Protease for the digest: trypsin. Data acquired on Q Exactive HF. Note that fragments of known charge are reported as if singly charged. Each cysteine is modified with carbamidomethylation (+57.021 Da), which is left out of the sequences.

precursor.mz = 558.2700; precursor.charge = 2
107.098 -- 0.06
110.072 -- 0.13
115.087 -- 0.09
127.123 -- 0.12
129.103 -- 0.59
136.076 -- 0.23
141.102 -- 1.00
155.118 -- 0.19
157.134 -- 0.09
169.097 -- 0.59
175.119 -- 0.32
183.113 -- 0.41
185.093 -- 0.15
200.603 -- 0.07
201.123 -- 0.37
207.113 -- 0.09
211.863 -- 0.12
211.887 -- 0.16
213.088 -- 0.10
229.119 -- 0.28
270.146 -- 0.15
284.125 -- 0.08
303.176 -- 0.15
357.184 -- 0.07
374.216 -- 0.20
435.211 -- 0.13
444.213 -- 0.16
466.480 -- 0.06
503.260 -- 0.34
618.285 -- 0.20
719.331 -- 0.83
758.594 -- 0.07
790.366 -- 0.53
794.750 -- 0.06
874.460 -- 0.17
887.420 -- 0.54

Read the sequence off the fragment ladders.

A precursor at m/z 558.2700 with charge 2+ means a neutral mass of 1114.525 Da.

y series (read from the C-terminus; start 19.018, water plus a proton):
y1 175.119: +156.101 = R
y ion 303.176: +128.057 = a gap that fits Q, or A + G (order open)
y ion 374.216: +71.040 = A
y ion 503.260: +129.044 = E
y ion 618.285: +115.025 = D
y ion 719.331: +101.046 = T
y ion 790.366: +71.035 = A
y ion 887.420: +97.054 = P
Gap from the last y ion to MH+: 228.11 = a gap that fits D + L/I, or E + V, or M + P (order open)

Sequence with mass gaps: {228.11}PATDEA{128.057}R.

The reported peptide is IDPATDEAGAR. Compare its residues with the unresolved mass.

228.11: ID, 228.111 by calculation
128.057: GA, 128.059 by calculation
Total: 1114.525 Da calculated, 1114.525 Da from the precursor.

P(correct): 99%
Fragment assignments: 141.102 int(PA-CO) | 719.331 y7 | 169.097 int(PA) | 887.420 y9 | 790.366 y8 | 201.123 a2 | 503.260 y5 | 175.119 y1 | 229.119 b2 | 618.285 y6 | 374.216 y4 | 444.213 y9 2+ | 270.146 int(PAT) | 303.176 y3 | 185.093 int(DP-CO) | 435.211 y9-H2O 2+ | 213.088 int(DP) | 284.125 int(DPA) | 357.184 y4-NH3